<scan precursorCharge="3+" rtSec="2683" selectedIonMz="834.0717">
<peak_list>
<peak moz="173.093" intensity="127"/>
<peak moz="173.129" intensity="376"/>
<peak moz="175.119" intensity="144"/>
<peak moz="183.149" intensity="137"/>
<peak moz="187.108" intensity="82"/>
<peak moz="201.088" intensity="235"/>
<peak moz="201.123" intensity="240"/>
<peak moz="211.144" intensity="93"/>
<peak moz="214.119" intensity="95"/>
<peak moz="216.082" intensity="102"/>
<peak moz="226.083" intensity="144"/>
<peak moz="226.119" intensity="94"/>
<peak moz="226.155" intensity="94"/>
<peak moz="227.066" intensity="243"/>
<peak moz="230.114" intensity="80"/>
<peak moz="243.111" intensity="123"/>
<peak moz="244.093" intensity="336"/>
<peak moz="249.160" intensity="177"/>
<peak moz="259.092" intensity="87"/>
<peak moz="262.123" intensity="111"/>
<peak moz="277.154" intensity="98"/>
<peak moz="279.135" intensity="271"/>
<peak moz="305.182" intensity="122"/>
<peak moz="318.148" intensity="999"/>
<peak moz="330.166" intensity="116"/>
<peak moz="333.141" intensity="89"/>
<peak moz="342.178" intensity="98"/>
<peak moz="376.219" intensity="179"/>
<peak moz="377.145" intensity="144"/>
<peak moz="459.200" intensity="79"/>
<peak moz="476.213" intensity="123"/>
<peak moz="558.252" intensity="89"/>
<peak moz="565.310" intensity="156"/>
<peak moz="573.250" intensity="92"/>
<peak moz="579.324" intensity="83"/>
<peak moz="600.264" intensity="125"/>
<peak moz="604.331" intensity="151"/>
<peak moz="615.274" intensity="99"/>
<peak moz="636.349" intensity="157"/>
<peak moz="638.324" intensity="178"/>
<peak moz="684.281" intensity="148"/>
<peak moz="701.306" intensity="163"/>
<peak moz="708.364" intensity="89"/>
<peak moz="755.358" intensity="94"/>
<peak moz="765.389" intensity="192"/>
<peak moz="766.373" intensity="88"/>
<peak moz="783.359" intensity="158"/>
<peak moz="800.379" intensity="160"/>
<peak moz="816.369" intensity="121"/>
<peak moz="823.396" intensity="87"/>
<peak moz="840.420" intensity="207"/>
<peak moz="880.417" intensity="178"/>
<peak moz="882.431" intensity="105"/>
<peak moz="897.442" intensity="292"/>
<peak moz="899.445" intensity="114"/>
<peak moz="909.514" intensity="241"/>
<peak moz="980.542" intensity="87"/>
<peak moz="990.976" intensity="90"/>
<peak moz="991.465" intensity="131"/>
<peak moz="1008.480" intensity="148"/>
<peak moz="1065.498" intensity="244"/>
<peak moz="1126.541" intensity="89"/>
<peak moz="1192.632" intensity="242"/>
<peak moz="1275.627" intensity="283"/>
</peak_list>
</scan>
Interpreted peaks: 173.129 [a2]; 201.123 [b2]; 244.093 [y2-H2O]; 330.166 [b3]; 333.141 [y3]; 342.178 [int. NQV]; 377.145 [int. NFD]; 476.213 [int. VNFD]; 558.252 [y5]; 573.250 [b5]; 579.324 [int. PKGPQA]; 615.274 [y6]; 684.281 [b6-NH3]; 701.306 [b6]; 800.379 [b7]; 823.396 [y8-NH3]; 840.420 [y8]; 880.417 [y9-NH3]; 897.442 [y9]; 899.445 [b8]; 1008.480 [y10-NH3]; 1126.541 [y11]
Peptide call: SLEENQVVNFDVTQGPKGPQAEN
Chance of being right: 0.99
Competing matches: n/a
Modified residues: none
Elemental formula: C106H166N30O40
Precursor error: +2.2 ppm
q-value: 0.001
Residues whose order the peaks leave open: S1-L2, E4-N5, N9-V12, T13-Q14, P16-K17, P19-Q20, A21-N23

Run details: The biological source of the sample is Streptomyces peucetius subsp. caesius. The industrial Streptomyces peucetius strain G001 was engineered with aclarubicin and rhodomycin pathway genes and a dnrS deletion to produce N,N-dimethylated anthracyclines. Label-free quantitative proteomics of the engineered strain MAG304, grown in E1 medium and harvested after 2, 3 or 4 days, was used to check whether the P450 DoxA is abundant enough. enzyme=trypsin. Spectra were recorded on Q Exactive HF using HCD fragmentation.